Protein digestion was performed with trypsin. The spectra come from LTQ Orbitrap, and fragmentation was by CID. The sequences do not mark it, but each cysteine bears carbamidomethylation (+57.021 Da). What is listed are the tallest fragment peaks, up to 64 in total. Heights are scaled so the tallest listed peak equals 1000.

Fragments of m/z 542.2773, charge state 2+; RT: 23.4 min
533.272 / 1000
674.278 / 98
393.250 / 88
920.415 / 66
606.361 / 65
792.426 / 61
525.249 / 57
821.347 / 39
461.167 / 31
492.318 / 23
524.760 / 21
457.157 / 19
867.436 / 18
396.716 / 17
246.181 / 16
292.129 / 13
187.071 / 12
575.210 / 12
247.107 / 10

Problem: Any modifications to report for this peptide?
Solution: No, nothing to report.

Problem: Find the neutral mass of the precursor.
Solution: Mass (neutral) 1082.540 Da, computed as (m/z − 1.00728) × 2.

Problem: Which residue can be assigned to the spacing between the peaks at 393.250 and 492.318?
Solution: The difference is 99.068, which corresponds to valine (V), residue mass 99.068.

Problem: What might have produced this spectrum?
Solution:
1. QYGENVFVK [99%]

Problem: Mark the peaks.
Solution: 187.071 [internal GE]; 246.181 [y2]; 292.129 [b2]; 393.250 [y3]; 396.716 [y7++]; 461.167 [b4-NH3]; 492.318 [y4]; 533.272 [prec-H2O++]; 575.210 [b5-NH3]; 606.361 [y5]; 674.278 [b6-NH3]; 792.426 [y7]; 821.347 [b7-NH3]; 920.415 [b8-NH3]

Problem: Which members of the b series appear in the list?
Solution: b2.

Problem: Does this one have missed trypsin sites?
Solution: No missed cleavages.